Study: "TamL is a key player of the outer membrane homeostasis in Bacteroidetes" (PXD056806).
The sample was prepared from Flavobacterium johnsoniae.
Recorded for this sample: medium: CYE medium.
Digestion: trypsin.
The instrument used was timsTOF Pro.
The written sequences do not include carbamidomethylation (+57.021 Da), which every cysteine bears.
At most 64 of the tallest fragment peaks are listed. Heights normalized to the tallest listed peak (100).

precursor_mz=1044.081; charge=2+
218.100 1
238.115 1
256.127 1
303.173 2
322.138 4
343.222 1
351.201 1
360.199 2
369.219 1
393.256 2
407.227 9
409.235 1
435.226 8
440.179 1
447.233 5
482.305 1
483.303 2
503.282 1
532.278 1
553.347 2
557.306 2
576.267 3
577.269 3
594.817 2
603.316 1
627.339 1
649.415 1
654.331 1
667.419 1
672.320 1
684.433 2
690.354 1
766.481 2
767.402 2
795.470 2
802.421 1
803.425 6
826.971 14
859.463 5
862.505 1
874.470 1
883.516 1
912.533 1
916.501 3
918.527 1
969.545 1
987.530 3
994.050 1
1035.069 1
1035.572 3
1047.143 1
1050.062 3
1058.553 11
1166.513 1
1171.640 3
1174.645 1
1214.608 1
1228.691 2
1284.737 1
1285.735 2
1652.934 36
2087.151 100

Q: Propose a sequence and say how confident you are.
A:
#1 TYGIPASIILAQGILESGAGR | 0.99

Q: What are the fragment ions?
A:
* 303.173 = y3+
* 360.199 = y4+
* 447.233 = y5+
* 576.267 = y6+
* 859.463 = y9+
* 987.530 = y10+
* 1058.553 = y11+
* 1171.640 = y12+
* 1284.737 = y13+
* 1652.934 = y17+
* 826.971 = y17++
* 883.516 = y18++
* 322.138 = b3+
* 435.226 = b4+
* 532.278 = b5+
* 603.316 = b6+
* 690.354 = b7+
* 803.425 = b8+
* 916.501 = b9+
* 1228.691 = b12+
* 1285.735 = b13+
* 672.320 = y7-NH3+
* 407.227 = a4+
* 1035.069 = prec-H2O++
* 1035.572 = prec-NH3++
* 2087.151 = prec+
* 256.127 = int. PAS

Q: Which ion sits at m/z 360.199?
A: At m/z 360.199 the ion is y4+, which denotes the last 4 residues (GAGR), charge 1+.

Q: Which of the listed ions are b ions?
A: b3, b4, b5, b6, b7, b8, b9, b12 and b13.

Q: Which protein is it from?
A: Peptidoglycan hydrolase (SAMN05444388_11381, A0A1M5UBY8), residues 92 to 112 (not unique: other genes encoding it, 1).

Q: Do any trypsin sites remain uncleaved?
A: It has none.